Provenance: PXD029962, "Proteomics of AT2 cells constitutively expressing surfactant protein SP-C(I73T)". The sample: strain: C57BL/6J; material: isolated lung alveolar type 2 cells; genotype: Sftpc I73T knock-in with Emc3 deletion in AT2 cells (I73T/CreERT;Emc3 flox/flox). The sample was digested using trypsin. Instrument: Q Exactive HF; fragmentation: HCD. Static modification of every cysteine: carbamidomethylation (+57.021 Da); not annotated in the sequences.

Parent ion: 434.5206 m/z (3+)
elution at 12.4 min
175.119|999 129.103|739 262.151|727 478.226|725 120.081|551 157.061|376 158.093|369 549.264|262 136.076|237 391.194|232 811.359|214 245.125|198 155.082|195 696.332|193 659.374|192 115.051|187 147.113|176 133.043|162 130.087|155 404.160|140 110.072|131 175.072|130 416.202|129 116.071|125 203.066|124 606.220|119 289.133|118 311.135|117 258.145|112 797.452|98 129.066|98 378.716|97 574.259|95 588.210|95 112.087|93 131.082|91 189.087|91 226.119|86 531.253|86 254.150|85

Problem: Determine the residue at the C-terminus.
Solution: Arginine [R].

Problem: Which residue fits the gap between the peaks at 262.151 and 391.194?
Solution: The residue matching the gap of 129.043 is glutamate (E), residue mass 129.043.

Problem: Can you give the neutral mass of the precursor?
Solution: Evaluating 3 × (m/z − 1.00728) gives 1300.540 Da.

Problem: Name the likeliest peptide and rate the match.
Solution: SDCKDFASESR - confident, 99%

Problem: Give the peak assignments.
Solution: 112.087 (imm. R-NH3) | 120.081 (imm. F) | 133.043 (imm. C(cam)) | 158.093 (y1-NH3) | 175.072 (a2) | 175.119 (y1) | 203.066 (b2) | 245.125 (y2-NH3) | 262.151 (y2) | 289.133 (CK internal) | 391.194 (y3) | 404.160 (DCK internal) | 478.226 (y4) | 531.253 (y5-H2O) | 549.264 (y5) | 588.210 (b5-H2O) | 606.220 (b5) | 696.332 (y6) | 811.359 (y7)

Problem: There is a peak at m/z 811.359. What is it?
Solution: The ion at m/z 811.359 is y7, corresponding to the last 7 residues (DFASESR), charge 1+.

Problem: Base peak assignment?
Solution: That peak, m/z 175.119, is y1: the last residue (R), charge 1+.